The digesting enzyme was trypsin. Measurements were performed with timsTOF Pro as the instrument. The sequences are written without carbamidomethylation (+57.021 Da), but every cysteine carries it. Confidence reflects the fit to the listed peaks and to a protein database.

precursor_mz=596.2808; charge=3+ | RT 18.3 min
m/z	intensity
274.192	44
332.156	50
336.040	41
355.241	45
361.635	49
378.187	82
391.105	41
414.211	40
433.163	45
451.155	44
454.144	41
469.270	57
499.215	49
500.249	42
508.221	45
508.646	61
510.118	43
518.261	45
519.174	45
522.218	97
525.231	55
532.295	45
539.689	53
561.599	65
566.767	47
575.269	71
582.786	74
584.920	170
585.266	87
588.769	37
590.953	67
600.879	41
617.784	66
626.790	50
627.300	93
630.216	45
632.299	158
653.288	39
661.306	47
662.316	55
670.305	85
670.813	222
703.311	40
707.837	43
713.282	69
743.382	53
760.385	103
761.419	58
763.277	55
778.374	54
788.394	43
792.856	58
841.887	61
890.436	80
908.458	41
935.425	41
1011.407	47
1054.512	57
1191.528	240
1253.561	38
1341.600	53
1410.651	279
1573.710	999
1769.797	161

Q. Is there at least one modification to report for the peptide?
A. No reportable modification.

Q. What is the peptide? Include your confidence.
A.
  NVYASAEYEKNDEVR (confidence 99%)

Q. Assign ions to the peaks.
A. 274.192 [y2]; 518.261 [y4]; 632.299 [y5]; 760.385 [y6]; 626.790 [y10(2+)]; 670.305 [y11(2+)]; 1410.651 [y12]; 1573.710 [y13]; 500.249 [y4-H2O]; 743.382 [y6-NH3]; 617.784 [y10-H2O(2+)]; 661.306 [y11-H2O(2+)]

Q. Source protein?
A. TonB-dependent outer membrane receptor ChvT (chvT, A0A0H3CCA6), residues 216 to 230.